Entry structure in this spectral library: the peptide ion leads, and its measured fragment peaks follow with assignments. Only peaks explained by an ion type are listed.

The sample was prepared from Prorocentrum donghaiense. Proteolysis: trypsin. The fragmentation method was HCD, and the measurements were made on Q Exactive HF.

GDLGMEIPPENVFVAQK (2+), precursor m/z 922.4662
(102.055,9) imm(E)
(104.053,10) imm(M)
(120.081,9) imm(F)
(129.102,14) y1-H2O
(130.086,7) y1-NH3
(147.113,14) y1
(286.138,9) b3
(318.110,10) GME internal
(324.154,8) PPE internal
(325.147,3) b4-H2O
(343.160,7) b4
(346.209,6) y3
(431.195,11) LGME internal
(438.195,3) PPEN internal
(474.199,3) b5
(537.268,12) PPENV internal
(585.230,6) b6-H2O
(592.341,8) y5
(603.243,14) b6
(684.329,11) PPENVF internal
(716.324,3) b7
(1110.576,3) y10-H2O
(1128.603,100) y10
(1241.675,3) y11
Posterior probability: 0.99

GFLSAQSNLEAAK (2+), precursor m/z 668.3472
(101.071,25) imm(Q)
(102.056,8) imm(E)
(120.081,100) imm(F)
(129.102,63) y1-H2O
(130.086,26) y1-NH3
(147.112,47) y1
(159.077,12) SA internal
(173.093,9) EA-CO internal
(177.102,74) a2
(200.139,12) y2-H2O
(201.089,11) EA internal
(201.123,29) y2-NH3
(205.097,66) b2
(218.150,15) y2
(228.136,9) NL internal
(271.178,8) y3-H2O
(289.186,21) y3
(318.181,14) b3
(418.228,16) y4
(645.361,9) y6
(732.387,34) y7
(843.422,14) y8-NH3
(860.444,18) y8
(931.485,24) y9
(1018.514,51) y10
Posterior probability: 0.99

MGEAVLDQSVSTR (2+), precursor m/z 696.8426
(101.071,5) imm(Q)
(102.055,19) imm(E)
(104.053,38) imm(M)
(143.118,7) AV-CO internal
(171.113,8) AV internal
(175.119,18) y1
(187.071,18) GE internal
(189.069,41) b2
(201.086,18) EA internal
(229.118,8) LD internal
(258.108,47) GEA internal
(300.152,6) EAV internal
(318.110,47) b3
(357.174,9) LDQ internal
(361.153,4) a4
(363.199,8) y3
(389.150,33) b4
(444.208,4) LDQS internal
(460.221,9) a5
(462.265,6) y4
(488.217,7) b5
(549.296,7) y5
(677.357,43) y6
(792.382,48) y7
(905.467,100) y8
(1004.539,35) y9
(1075.560,21) y10
(1261.622,5) y12
Posterior probability: 0.99